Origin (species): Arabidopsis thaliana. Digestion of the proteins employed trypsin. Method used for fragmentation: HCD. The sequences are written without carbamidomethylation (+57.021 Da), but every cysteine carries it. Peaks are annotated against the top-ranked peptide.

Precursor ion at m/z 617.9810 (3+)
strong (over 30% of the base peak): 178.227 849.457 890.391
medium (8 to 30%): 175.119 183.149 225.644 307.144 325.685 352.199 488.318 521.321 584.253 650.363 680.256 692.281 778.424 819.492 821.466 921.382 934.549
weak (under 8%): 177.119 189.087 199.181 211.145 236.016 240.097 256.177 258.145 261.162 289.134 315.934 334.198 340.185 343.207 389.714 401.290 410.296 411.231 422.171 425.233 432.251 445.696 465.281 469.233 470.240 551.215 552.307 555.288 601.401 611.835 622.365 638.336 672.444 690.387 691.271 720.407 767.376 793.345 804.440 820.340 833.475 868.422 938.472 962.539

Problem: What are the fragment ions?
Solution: 890.391 y7+; 849.457 b8+; 521.321 b5+; 821.466 a8+; 650.363 b6+; 680.256 y5+; 307.144 y2+; 183.149 LP-CO internal; 325.685 b6++; 934.549 a9+; 778.424 b7+; 584.253 PIEED internal; 225.644 b4++; 425.233 b8++; 422.171 y3+; 793.345 y6+; 256.177 b2+; 389.714 b7++; 551.215 y4+; 211.145 LP internal; 622.365 a6+; 962.539 b9+; 261.162 b5++; 340.185 PIE internal; 445.696 y7++; 289.134 y2-H2O+; 469.233 PIEE internal; 177.119 b3++

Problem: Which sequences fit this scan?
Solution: RVPPAEQALPIEEDCK (confidence 99%)